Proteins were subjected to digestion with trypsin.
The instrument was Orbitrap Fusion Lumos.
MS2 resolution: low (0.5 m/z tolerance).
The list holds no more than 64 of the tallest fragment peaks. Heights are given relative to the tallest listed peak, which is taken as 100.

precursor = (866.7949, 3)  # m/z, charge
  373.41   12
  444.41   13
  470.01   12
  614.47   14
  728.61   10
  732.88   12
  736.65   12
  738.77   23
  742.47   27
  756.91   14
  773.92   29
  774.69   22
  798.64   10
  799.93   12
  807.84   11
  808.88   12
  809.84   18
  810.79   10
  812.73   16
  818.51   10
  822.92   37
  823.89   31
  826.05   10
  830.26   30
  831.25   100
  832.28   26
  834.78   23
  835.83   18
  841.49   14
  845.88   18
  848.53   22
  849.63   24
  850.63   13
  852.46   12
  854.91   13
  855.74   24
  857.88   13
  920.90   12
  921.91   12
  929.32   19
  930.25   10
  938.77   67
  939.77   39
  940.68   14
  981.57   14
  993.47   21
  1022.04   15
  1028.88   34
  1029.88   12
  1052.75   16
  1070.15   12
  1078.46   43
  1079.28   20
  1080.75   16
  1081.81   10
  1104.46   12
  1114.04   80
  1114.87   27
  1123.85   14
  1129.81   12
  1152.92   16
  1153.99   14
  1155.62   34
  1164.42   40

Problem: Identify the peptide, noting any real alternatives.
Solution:
1. IDLTERPGVVTFM[Oxidation]ANPVQAVATPR (prob. 0.99)

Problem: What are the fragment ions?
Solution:
| m/z | ion |
|---|---|
| 373.41 | y3 |
| 444.41 | y4 |
| 470.01 | y9^2+ |
| 614.47 | y6 |
| 742.47 | y7 |
| 773.92 | b14^2+ |
| 831.25 | b15^2+ |
| 841.49 | y8 |
| 929.32 | b17^2+ |
| 938.77 | y9 |
| 939.77 | y9 M+1 |
| 981.57 | b9 |
| 1028.88 | b19^2+ |
| 1078.46 | y20^2+ or b20^2+ |
| 1080.75 | b10 |
| 1081.81 | b10 M+1 |
| 1114.04 | b21^2+ |
| 1164.42 | b22^2+ |

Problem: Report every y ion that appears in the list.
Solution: y3, y4, y6, y7, y8 and y9.

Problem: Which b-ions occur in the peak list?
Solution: b9, b10, b14, b15, b17, b19, b21 and b22.

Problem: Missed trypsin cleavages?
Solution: No, none.

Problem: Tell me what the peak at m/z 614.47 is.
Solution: mz=614.47; ion=y6; description=the last 6 residues (AVATPR), charge 1+